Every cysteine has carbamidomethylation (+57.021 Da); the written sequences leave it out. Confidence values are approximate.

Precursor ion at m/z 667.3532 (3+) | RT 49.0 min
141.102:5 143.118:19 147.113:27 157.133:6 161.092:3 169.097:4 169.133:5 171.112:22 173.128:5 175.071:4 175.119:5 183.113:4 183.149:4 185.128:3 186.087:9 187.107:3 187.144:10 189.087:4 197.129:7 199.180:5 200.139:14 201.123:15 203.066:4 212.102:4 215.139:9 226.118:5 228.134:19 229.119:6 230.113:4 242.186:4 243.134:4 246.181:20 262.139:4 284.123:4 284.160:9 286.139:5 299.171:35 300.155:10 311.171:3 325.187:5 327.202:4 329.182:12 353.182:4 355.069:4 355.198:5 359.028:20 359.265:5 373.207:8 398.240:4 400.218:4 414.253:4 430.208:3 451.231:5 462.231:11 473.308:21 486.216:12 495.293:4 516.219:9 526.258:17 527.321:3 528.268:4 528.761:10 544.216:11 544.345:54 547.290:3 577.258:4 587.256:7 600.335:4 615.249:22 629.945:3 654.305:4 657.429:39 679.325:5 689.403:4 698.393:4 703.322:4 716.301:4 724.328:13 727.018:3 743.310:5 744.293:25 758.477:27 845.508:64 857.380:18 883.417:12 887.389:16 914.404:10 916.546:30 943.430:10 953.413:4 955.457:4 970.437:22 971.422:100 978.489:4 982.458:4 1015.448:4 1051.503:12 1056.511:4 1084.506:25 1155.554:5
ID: DSFGHAQ[Deamidated]LGGLASTLANIVK
Confidence: very strong, 98%
Calculated monoisotopic mass: 1999.0375 Da
Precursor mass error: +0.2 ppm
Share of listed intensity explained: 70%
Measured neutral mass: 1999.038 Da
Interpreted peaks: y1 (147.113) | y2 (246.181) | y3 (359.265) | y4 (473.308) | y5 (544.345) | y6 (657.429) | y7 (758.477) | y8 (845.508) | y9 (916.546) | b2 (203.066) | b5 (544.216) | b6 (615.249) | b7 (744.293) | b8 (857.380) | b9 (914.404) | b10 (971.422) | b10(2+) (486.216) | b11 (1084.506) | y5-17 (527.321) | y8-18(2+) (414.253) | b10-18 (953.413) | a2 (175.071) | a5 (516.219) | a6 (587.256) | a7 (716.301) | a10 (943.430) | a11 (1056.511) | int. LG-28 (143.118) | int. LA-28 (157.133) | int. ST-28 (161.092) | int. LG (171.112) | int. LA (185.128) | int. AN (186.087) | int. TL-28 (187.144) | int. ST (189.087) | int. TL-18 (197.129) | int. NI-28 (200.139) | int. TL (215.139) | int. NI (228.134) | int. Q[Deamidated]L (243.134) | int. LAN (299.171) | int. Q[Deamidated]LG (300.155) | int. NIV (327.202) | int. GLAS (329.182) | int. LAST (373.207) | int. ANIV (398.240) | int. TLAN (400.218) | int. HAQ[Deamidated]L (451.231)

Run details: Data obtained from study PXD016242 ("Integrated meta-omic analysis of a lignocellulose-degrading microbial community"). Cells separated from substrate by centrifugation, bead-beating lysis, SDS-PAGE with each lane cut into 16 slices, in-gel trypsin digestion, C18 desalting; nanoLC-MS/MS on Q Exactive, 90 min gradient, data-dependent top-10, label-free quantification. Conditions of this sample: organism: SEM1b microbial consortium (Ruminiclostridium thermocellum, Coprothermobacter proteolyticus, Methanothermobacter thermautotrophicus and others); material: cells from culture; medium: spruce cellulose medium; time: 13 h. The digesting enzyme was trypsin. The spectra come from Q Exactive, and fragmentation was by HCD.